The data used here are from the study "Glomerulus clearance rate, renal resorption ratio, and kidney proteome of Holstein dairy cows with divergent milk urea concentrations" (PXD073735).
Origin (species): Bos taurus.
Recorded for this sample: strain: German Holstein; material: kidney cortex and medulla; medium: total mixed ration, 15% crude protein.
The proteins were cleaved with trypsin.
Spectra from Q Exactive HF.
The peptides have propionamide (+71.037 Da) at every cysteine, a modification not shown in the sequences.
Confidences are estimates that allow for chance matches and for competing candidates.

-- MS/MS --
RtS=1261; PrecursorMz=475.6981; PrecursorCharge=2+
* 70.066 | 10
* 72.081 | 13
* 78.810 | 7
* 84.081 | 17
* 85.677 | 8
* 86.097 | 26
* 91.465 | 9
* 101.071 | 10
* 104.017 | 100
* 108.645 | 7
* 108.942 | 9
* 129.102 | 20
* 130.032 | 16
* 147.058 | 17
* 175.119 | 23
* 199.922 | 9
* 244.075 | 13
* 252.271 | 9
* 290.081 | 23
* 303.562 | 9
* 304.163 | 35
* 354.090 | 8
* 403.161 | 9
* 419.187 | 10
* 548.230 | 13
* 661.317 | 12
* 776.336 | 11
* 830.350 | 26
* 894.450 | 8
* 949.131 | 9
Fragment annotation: 86.097 -> imm L/I, 147.058 -> a1, 175.119 -> y1, 290.081 -> b2, 304.163 -> y2, 403.161 -> b3, 419.187 -> y3, 548.230 -> y4, 661.317 -> y5, 776.336 -> y6
Candidate: CDLEDER [99%]
Formula: C36H59N11O17S | Calculated monoisotopic mass: 949.3811 Da | Share of listed intensity explained: 36% | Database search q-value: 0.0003